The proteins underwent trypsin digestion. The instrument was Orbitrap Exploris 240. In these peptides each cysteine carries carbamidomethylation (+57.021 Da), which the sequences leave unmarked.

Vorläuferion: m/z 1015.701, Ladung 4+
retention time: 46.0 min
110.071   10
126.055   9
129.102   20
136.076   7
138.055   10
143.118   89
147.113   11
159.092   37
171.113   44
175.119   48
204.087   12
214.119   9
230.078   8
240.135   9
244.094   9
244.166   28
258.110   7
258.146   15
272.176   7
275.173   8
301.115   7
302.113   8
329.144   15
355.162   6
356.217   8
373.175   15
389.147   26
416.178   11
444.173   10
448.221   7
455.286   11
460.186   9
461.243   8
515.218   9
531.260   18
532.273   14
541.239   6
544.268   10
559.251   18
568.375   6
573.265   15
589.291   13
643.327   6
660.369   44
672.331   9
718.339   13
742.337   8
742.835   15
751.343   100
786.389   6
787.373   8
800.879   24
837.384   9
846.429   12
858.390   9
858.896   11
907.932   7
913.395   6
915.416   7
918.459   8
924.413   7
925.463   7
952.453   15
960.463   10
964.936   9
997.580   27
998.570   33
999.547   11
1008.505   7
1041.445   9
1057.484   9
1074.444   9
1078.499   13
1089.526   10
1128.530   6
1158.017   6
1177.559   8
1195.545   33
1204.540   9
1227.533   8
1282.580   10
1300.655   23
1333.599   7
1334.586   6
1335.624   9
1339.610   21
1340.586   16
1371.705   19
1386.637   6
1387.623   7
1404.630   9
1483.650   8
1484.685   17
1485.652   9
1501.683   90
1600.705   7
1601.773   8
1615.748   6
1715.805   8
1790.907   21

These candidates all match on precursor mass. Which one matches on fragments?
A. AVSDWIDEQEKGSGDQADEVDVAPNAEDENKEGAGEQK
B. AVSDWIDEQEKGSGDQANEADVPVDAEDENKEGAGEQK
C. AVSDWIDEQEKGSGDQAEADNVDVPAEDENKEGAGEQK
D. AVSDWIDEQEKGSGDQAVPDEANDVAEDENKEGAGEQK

Candidate C: AVSDWIDEQEKGSGDQAEADNVDVPAEDENKEGAGEQK.

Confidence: 99%
Fragment ions: 129.102 [y1-H2O]; 143.118 [a2]; 147.113 [y1]; 159.092 [Imm-W]; 171.113 [b2]; 214.119 [internal NV]; 230.078 [internal DN]; 240.135 [b3-H2O]; 244.094 [internal DQ]; 258.110 [internal EQ]; 258.146 [b3]; 275.173 [y2]; 301.115 [internal GDQ]; 302.113 [internal DW]; 329.144 [internal QAE]; 355.162 [b4-H2O]; 373.175 [b4]; 389.147 [internal SDW]; 444.173 [internal DQAE]; 461.243 [y4]; 531.260 [a5]; 532.273 [y5]; 541.239 [b5-H2O]; 559.251 [b5]; 589.291 [y6]; 672.331 [b6]; 718.339 [y7]; 742.337 [y14-H2O++]; 742.835 [b14-H2O++]; 751.343 [y14++]; 787.373 [b7]; 800.879 [y15++]; 846.429 [y8]; 858.390 [y16++]; 858.896 [y16++ 13C]; 907.932 [y17++]; 960.463 [y9]; 964.936 [y18++]; 1089.526 [y10]; 1158.017 [y22++]; 1204.540 [y11]; 1333.599 [y12]; 1340.586 [b12-H2O]; 1386.637 [y13-H2O]; 1387.623 [y13-NH3]; 1404.630 [y13]; 1483.650 [y14-H2O]; 1484.685 [b14-H2O]; 1485.652 [b14-NH3]; 1501.683 [y14]; 1600.705 [b15-NH3]; 1715.805 [y16]
Looks chimeric with: ASEQIYGSPSSSPYECLR (2+, m/z 1015.96): 175.119 [y1]; 416.178 [b4]; 1195.545 [y10]; 1282.580 [y11]; 1615.748 [y14]